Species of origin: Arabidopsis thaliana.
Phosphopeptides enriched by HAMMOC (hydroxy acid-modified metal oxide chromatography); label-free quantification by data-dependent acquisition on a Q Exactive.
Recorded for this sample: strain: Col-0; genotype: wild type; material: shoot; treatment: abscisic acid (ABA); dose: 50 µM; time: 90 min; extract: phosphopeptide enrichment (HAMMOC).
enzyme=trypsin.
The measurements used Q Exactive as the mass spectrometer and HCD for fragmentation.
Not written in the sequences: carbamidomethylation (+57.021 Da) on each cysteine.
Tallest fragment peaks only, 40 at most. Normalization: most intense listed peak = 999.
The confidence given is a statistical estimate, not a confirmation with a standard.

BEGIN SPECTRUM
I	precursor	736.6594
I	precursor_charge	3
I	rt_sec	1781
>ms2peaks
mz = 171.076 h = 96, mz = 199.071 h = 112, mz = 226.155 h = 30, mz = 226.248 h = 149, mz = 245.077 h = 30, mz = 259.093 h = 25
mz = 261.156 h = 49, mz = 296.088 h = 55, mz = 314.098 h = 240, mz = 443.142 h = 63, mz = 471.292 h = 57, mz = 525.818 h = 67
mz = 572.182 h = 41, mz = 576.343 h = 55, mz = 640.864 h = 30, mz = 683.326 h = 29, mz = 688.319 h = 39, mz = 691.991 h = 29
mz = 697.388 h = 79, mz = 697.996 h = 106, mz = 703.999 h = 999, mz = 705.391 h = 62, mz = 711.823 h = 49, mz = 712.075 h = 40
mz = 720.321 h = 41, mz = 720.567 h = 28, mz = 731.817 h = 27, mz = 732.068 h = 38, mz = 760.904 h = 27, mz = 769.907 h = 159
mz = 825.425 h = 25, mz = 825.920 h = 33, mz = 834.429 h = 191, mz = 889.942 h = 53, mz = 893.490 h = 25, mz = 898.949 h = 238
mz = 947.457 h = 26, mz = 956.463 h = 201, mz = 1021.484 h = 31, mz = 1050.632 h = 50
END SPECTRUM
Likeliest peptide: S(+79.97)EDEEEEETPKKPEPINK (99%)
Modifications: phosphorylation on S1
Molecular formula: C89H143N22O41P
Calculated monoisotopic mass: 2206.9519 Da
Precursor error: +2.0 ppm
Explained intensity: 79%
Peptide ends: one end was not made by the enzyme
Peak identities:
199.071,b2-H3PO4
226.155,PK internal
245.077,ED internal
259.093,EE internal
261.156,y2
314.098,b3-H3PO4
443.142,b4-H3PO4
471.292,y4
525.818,y9++
572.182,b5-H3PO4
576.343,y10++
640.864,y11++
697.388,y6
703.999,parent-H3PO4+++
705.391,y12++
760.904,y13-H2O++
769.907,y13++
825.425,y14-H2O++
825.920,y14-NH3++
834.429,y14++
889.942,y15-H2O++
898.949,y15++
947.457,y16-H2O++
956.463,y16++
1050.632,y9